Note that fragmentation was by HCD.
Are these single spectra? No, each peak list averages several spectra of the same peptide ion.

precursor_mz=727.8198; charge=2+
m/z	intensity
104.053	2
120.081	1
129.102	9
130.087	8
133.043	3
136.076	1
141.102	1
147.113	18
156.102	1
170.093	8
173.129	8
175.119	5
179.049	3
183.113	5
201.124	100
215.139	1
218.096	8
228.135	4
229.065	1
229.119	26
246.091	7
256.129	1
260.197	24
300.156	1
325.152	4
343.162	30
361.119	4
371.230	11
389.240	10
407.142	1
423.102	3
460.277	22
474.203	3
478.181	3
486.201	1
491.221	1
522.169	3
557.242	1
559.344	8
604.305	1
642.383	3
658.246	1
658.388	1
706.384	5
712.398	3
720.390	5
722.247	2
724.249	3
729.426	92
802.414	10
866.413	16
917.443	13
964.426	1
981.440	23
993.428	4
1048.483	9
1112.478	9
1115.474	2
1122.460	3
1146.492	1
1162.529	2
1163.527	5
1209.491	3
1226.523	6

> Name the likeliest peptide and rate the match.
DLNMDC[Carbamidomethyl]M[Oxidation]VAEIK
Estimated confidence: 0.99
Alternative assignments: -

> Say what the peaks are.
immonium M: 104.053
y1-H2O: 129.102
y1-NH3: 130.087
immonium C(cam): 133.043
y1: 147.113
a2: 201.124
internal NM-CO: 218.096
internal LN: 228.135
b2: 229.119
internal NM: 246.091
y2: 260.197
internal VAE: 300.156
b3-H2O: 325.152
b3: 343.162
internal NMD: 361.119
y3-H2O: 371.230
y3: 389.240
internal C[Carbamidomethyl]M[Oxidation]V: 407.142
internal DC[Carbamidomethyl]M[Oxidation]: 423.102
y4: 460.277
b4: 474.203
internal C[Carbamidomethyl]M[Oxidation]VA: 478.181
y8(2+): 491.221
internal DC[Carbamidomethyl]M[Oxidation]V: 522.169
y5: 559.344
y6-CH4SO: 642.383
y6: 706.384
y7-CH4SO: 802.414
y7: 866.413
y8-CH4SO: 917.443
y8: 981.440
y9-CH4SO: 1048.483
y9: 1112.478
y10-CH4SO: 1162.529
y10-NH3: 1209.491
y10: 1226.523

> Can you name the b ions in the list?
b2, b3 and b4.

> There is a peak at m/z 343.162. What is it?
The peak at m/z 343.162 belongs to b3, i.e. the first 3 residues (DLN), charge 1+.

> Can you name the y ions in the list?
y1, y2, y3, y4, y5, y6, y7, y8, y9 and y10.